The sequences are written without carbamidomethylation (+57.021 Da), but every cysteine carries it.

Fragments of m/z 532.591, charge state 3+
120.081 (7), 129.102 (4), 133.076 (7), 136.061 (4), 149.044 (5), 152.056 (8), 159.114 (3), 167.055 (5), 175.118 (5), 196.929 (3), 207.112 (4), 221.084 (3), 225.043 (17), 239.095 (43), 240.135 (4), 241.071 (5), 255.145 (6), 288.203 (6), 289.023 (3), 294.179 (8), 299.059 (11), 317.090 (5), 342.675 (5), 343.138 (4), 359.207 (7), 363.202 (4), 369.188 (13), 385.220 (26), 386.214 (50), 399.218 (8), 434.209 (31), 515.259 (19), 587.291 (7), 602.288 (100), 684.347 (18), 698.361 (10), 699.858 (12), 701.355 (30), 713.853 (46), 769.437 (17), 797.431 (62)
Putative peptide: VS[+79.9663]FRDPLVSEGGPR
Confidence in the match: confident, 99%
Other candidates: nothing close
PTMs: phosphorylation on S2 | Formula: C66H107N20O24P | Calculated mass: 1594.7505 Da | Explained intensity: 54% | Backbone bonds with an ion: 6 of 13 | Protein match: Prickle planar cell polarity protein 3 (PRICKLE3, O43900) | Organism: Homo sapiens | Order not fixed by the main ion series: V1-D5, P6-L7, G11-P13
Ions assigned:
ion	m/z
immonium F	120.081
y1	175.118
y2-NH3	255.145
b6-H3PO4++	342.675
b5++	343.138
y4-NH3	369.188
y4	386.214
b7-H3PO4++	399.218
y5	515.259
b5-H3PO4	587.291
y6	602.288
b6-H3PO4	684.347
y13-H3PO4++	699.858
y7	701.355
b7-H3PO4	797.431

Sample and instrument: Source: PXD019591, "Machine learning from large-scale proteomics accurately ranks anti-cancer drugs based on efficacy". The sample comes from Homo sapiens. Sample details: material: cancer cell line. Cleavage enzyme: trypsin. The measurements were made on Q Exactive Plus.